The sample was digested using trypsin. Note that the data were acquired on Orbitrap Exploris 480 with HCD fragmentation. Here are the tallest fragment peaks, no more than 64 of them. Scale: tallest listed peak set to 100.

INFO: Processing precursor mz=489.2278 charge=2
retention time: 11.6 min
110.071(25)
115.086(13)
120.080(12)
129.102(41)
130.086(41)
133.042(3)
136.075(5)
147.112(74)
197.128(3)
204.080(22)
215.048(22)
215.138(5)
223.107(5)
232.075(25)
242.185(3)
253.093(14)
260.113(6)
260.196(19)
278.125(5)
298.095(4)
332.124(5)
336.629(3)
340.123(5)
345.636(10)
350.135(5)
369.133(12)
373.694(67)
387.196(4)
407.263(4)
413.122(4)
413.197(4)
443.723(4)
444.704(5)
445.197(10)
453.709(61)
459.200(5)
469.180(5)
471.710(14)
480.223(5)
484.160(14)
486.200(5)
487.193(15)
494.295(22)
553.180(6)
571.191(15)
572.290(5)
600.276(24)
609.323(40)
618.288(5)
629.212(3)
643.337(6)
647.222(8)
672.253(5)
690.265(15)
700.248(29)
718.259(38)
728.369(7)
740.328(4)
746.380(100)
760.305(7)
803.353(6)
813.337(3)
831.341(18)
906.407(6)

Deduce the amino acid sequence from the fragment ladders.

The precursor at m/z 489.2278, charge 2+, has a neutral mass of 976.441 Da.

y fragments, read from the C-terminus, starting with one water and one proton (19.018):
y1 147.112: +128.094 = K
y2 260.196: +113.084 = L/I
y3 407.263: +147.067 = F
y4 494.295: +87.032 = S
y5 609.323: +115.028 = D
y6 746.380: +137.057 = H
y7 906.407: +160.027 = C(+57.02)
Remaining mass between the last y ion and MH+: 71.04 = A

With a proton (1.007) as the starting point, the b ladder from the N-terminus reads:
b2 232.075: +231.068 = tentatively A + C(+57.02), order unknown
b3 369.133: +137.058 = H
b4 484.160: +115.027 = D
b5 571.191: +87.031 = S
b6 718.259: +147.068 = F
b7 831.341: +113.082 = L/I
Last b -> MH+ - H2O (whole peptide): 128.10 = K

The peptide assignment is AC[Carbamidomethyl]HDSFLK, for which the calculated mass is 976.444 Da. The steps do not tell L from I, so the letters chosen there are not shown by the ladders.

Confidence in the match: 0.99
Fragment matches:
  746.380 y6
  147.112 y1
  373.694 y6^2
  453.709 y7^2
  129.102 y1-H2O
  130.086 y1-NH3
  609.323 y5
  718.259 b6
  700.248 b6-H2O
  110.071 imm. H
  232.075 b2
  494.295 y4
  204.080 a2
  260.196 y2
  831.341 b7
  571.191 b5
  690.265 a6
  487.193 int HDSF
  484.160 b4
  253.093 int HD
  120.080 imm. F
  369.133 b3
  445.197 y7-NH3^2
  728.369 y6-H2O
  553.180 b5-H2O
  803.353 a7
  906.407 y7
  340.123 int HDS
  480.223 precursor-H2O^2
  350.135 int DSF
  444.704 y7-H2O^2
  332.124 int DSF-H2O
  413.122 int C[Carbamidomethyl]HD
  407.263 y3
  298.095 int C[Carbamidomethyl]H
  813.337 b7-H2O
  242.185 y2-H2O
  133.042 imm. C(cam)